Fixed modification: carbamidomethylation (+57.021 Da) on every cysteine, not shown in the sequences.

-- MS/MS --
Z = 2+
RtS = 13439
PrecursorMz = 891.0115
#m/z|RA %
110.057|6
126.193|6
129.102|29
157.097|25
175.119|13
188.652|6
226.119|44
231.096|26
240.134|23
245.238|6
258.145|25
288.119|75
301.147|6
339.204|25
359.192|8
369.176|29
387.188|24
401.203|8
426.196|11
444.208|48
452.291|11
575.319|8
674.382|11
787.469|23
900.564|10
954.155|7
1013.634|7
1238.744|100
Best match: [Carbamyl]-ITEGVPQLLIVLTADR
Chance of being right: 0.90
PTMs: carbamylation on the N-terminus; Elemental formula: C79H137N21O25; Error: -0.6 ppm; Matched intensity: 91%; Backbone bonds with an ion: 10 of 15; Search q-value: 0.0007
Labelled peaks:
mz,ion
129.102,a1
157.097,b1
175.119,y1
226.119,int. PQ
231.096,int. TE
240.134,b2-H2O
258.145,b2
288.119,int. TEG
339.204,int. PQL
359.192,a3
369.176,b3-H2O
387.188,b3
401.203,int. LTAD
426.196,b4-H2O
444.208,b4
575.319,y5
674.382,y6
787.469,y7
1013.634,y9
1238.744,y11

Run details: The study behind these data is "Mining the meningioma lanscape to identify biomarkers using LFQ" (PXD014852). The sample derives from Homo sapiens. The peptides result from digestion with trypsin. Measured on Q Exactive (HCD).